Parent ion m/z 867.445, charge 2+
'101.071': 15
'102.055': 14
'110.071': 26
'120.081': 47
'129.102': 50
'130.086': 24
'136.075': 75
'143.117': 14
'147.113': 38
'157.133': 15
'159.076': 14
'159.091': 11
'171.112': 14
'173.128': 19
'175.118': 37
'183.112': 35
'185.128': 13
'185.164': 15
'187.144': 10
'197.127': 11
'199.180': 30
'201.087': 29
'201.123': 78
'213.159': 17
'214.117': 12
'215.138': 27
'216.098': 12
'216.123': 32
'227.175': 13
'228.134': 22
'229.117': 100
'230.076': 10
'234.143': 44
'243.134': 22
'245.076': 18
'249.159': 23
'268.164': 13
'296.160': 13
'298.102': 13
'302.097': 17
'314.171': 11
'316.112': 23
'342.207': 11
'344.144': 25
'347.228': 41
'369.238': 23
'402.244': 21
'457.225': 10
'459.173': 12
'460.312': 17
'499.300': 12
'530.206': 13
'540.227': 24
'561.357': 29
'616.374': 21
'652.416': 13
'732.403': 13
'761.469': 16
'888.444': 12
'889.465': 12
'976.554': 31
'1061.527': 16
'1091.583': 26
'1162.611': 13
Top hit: IDLDDADSQSITLLSK
Probability correct: 0.99
Formula: C73H124N18O30
Bond coverage: 12 of 15
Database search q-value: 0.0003
Order taken from the database: I1-D2, S8-Q9, S10-I11
Annotation: y1 147.113 | y2 234.143 | y3 347.228 | y4 460.312 | y5 561.357 | y7 761.469 | y9 976.554 | y10 1091.583 | y11 1162.611 | b2 229.117 | b3 342.207 | b4 457.225 | y1-H2O 129.102 | y1-NH3 130.086 | a2 201.123 | internal DDA 302.097 | internal DLD 344.144 | internal DLDD 459.173 | immonium Q 101.071

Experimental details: Peptides were generated by digestion with trypsin. Mass spectrometer: Q Exactive. Processing: isotope clusters collapsed and converted to charge 1; other peaks left as measured.